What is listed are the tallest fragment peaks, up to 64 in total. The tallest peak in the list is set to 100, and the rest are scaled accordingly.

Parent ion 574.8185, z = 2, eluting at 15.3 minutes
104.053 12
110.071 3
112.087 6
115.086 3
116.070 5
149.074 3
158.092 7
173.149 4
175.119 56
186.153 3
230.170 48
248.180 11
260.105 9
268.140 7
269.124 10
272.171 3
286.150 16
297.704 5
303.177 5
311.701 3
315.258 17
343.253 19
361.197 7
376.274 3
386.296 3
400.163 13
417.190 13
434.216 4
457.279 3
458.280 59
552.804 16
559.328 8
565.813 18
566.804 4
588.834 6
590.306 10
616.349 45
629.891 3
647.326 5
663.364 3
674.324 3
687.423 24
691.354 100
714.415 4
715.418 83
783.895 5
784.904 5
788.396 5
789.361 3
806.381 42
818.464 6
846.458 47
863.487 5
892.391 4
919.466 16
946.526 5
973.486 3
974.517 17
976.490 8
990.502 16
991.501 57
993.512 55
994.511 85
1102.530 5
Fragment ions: 175.119 (y1 +R) | 303.177 (y2 +Q) | 434.216 (y3 +M) | 590.306 (y5 +GV) | 691.354 (y6 +T) | 806.381 (y7 +D) | 343.253 (b1 +(tmt)-I) | 458.280 (b2 +D) | 559.328 (b3 +T) | 616.349 (b4 +G) | 715.418 (b5 +V) | 846.458 (b6 +M) | 974.517 (b7 +Q) | 158.092 (y1-NH3) | 286.150 (y2-NH3) | 417.190 (y3-NH3) | 674.324 (y6-NH3) | 789.361 (y7-NH3) | 315.258 (a1) | 687.423 (a5) | 818.464 (a6) | 946.526 (a7) | 565.813 (prec-H2O²⁺) | 260.105 (internal MQ) | 104.053 (immonium M) | 112.087 (immonium R-NH3) | 230.170 (tag ion)
Best hit: (tmt)-IDTGVMQR 0.99
PTMs: a TMT 6/10/11-plex tag on the N-terminus; Monoisotopic mass: 1147.6222 Da; Matched intensity: 63%; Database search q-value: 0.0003; From protein: cAMP-dependent protein kinase regulatory subunit (CTHT_0052350, G0SDM9); Position in protein: 22-29

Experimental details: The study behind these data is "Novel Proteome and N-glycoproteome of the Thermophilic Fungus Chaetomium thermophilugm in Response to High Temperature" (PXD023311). Source organism: Thermochaetoides thermophila. The sample: strain: CGMCC 3.17990; material: mycelium; medium: CCM medium; time: 3 days growth; temperature: 30, 50 and 55 °C mixed in one TMT set; fraction: 6. Proteins were cut into peptides with trypsin. The instrument in this experiment was Q Exactive Plus; ions were fragmented by HCD.